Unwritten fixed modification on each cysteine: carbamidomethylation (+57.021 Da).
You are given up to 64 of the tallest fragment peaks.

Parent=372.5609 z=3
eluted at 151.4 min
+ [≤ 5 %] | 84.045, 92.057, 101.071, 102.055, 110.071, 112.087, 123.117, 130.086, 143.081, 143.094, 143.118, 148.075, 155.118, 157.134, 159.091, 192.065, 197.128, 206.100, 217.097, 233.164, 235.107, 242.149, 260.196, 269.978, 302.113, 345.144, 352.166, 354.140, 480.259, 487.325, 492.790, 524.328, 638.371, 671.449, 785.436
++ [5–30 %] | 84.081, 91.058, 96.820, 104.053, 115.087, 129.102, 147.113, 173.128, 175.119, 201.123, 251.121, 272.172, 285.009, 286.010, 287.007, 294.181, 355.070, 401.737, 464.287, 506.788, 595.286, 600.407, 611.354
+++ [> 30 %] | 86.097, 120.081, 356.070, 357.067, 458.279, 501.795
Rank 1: LSLFNLRPR
Est. probability: 99%
Mods: none | Formula: C51H86N16O12 | Explained intensity: 52% | Neutral mass: 1114.661 Da | Order not fixed by the main ion series: F4-R7
Annotation: immonium L/I = 86.097; immonium R-NH3 = 112.087; immonium F = 120.081; a2 = 173.128; y1 = 175.119; b2 = 201.123; y2 = 272.172; y6++ = 401.737; y7++ = 458.279; y8-H2O++ = 492.790; y8++ = 501.795; y4-NH3 = 524.328; y5-NH3 = 638.371; y6-NH3 = 785.436

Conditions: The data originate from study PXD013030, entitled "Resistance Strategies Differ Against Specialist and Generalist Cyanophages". Proteins were cut into peptides with trypsin. Setup: Q Exactive, HCD.